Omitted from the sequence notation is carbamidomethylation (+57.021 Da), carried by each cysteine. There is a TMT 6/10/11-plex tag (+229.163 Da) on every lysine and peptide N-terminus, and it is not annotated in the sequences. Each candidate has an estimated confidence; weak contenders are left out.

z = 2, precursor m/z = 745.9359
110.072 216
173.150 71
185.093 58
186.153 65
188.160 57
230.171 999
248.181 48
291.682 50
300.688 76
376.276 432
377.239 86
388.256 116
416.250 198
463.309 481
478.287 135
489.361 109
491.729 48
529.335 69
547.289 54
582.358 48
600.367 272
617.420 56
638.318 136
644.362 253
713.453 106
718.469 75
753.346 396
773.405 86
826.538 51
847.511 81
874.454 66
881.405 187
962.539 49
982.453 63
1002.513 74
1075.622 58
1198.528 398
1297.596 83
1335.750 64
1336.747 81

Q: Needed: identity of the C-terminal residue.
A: That is lysine (K).

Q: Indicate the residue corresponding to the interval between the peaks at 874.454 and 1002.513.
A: Taking the difference yields 128.059, in agreement with glutamine (Q), residue mass 128.059.

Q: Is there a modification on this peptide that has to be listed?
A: Yes; deamidation on N3.

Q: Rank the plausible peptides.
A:
#1 WLN(+0.98)ETQLK: 99%

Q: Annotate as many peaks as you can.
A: 230.171 tag ion | 376.276 y1 | 388.256 a1 | 416.250 b1 | 489.361 y2 | 529.335 b2 | 617.420 y3 | 644.362 b3 | 718.469 y4 | 773.405 b4 | 847.511 y5 | 874.454 b5 | 962.539 y6 | 1002.513 b6 | 1075.622 y7

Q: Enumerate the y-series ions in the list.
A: y1, y2, y3, y4, y5, y6 and y7.